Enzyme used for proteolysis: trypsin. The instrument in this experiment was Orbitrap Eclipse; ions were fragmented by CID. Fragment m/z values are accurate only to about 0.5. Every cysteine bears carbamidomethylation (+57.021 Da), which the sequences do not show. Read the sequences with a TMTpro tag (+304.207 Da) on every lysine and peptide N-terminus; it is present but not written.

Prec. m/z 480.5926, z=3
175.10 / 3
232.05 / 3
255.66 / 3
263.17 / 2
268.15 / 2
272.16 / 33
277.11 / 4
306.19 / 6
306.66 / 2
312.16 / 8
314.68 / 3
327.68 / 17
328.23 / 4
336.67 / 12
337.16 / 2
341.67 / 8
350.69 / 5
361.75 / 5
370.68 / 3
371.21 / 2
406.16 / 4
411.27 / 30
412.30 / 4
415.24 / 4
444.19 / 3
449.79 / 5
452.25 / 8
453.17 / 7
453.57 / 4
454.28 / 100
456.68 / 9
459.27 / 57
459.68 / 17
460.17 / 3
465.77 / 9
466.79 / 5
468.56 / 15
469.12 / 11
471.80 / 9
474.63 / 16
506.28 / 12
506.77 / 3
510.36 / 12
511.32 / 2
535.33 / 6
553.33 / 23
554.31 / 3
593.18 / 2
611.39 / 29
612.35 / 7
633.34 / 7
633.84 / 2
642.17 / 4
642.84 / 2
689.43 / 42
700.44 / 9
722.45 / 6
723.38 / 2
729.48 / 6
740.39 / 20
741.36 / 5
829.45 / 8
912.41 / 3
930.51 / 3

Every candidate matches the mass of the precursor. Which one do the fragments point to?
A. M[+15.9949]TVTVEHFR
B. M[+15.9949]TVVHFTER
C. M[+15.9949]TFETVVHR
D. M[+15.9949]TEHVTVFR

C (M[+15.9949]TFETVVHR).

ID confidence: confident
What each peak is:
175.10 → y1
255.66 → y4²⁺
306.19 → y5²⁺
312.16 → y2
370.68 → y6²⁺
411.27 → y3
412.30 → y3 isotope
415.24 → b4²⁺
444.19 → y7²⁺
452.25 → b1
456.68 → b5-H2O²⁺
465.77 → b5²⁺
474.63 → parent-H2O³⁺
506.28 → b6-H2O²⁺
510.36 → y4
511.32 → y4 isotope
535.33 → b2-H2O
553.33 → b2
554.31 → b2 isotope
611.39 → y5
612.35 → y5 isotope
633.34 → b8²⁺
700.44 → b3
722.45 → y6-H2O
740.39 → y6
741.36 → y6 isotope
829.45 → b4
930.51 → b5